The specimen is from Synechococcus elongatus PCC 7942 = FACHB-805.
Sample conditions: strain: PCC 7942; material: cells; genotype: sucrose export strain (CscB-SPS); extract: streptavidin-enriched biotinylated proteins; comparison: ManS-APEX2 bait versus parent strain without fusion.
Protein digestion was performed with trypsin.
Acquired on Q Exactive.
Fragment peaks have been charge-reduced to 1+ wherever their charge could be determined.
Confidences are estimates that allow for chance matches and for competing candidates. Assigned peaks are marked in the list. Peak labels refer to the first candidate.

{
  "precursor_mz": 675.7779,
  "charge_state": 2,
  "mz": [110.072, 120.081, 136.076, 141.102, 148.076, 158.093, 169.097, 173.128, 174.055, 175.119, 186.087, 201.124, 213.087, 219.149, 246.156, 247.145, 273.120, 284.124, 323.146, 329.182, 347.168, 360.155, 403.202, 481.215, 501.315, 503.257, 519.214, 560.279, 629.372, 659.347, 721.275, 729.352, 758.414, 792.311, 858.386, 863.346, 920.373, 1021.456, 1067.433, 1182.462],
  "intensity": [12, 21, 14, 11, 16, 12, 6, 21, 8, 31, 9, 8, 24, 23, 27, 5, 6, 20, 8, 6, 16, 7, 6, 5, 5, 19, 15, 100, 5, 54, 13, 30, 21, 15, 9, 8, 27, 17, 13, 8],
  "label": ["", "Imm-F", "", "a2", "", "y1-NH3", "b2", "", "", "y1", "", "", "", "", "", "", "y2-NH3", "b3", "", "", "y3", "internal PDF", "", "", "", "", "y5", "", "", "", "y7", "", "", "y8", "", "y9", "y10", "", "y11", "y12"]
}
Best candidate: APDFGAASDGDGDR (0.90)
Mods: none; Molecular formula: C54H79N17O24; Theoretical neutral mass: 1349.5484 Da; Matched intensity: 34%; Cleavages seen: 9 of 13; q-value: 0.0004; Order not fixed by the main ion series: A1-P2, S8-D9, G10-D11, G12-D13